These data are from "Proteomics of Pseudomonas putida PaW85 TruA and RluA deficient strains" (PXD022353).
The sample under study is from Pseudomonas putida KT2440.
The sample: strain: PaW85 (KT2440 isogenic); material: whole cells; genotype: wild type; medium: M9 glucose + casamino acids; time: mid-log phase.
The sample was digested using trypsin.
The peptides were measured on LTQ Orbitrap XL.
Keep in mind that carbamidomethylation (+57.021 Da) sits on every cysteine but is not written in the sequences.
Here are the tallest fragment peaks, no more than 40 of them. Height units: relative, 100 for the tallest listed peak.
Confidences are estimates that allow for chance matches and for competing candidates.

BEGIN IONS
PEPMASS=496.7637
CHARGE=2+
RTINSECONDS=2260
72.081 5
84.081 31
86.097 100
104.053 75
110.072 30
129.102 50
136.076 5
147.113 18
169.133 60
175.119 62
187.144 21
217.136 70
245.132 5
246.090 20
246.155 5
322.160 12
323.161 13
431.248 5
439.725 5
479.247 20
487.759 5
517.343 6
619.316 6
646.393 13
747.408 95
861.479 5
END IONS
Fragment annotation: 84.081 = imm K-NH3, 86.097 = imm L/I, 104.053 = imm M, 175.119 = y1, 246.090 = b2, 431.248 = y7^2, 487.759 = parent-H2O^2, 517.343 = y4, 646.393 = y5, 861.479 = y7
Match: MNTELTKR (very high, 99%)
Modifications: none; Formula: C40H73N13O14S; Precursor mass error: +0.8 ppm; Share of listed intensity explained: 43%; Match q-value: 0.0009; From protein: Transcriptional regulator, GntR family (PP_0969, Q88P84); Species: Pseudomonas putida; Measured neutral mass: 991.513 Da; Residues the ladder does not order: L5-K7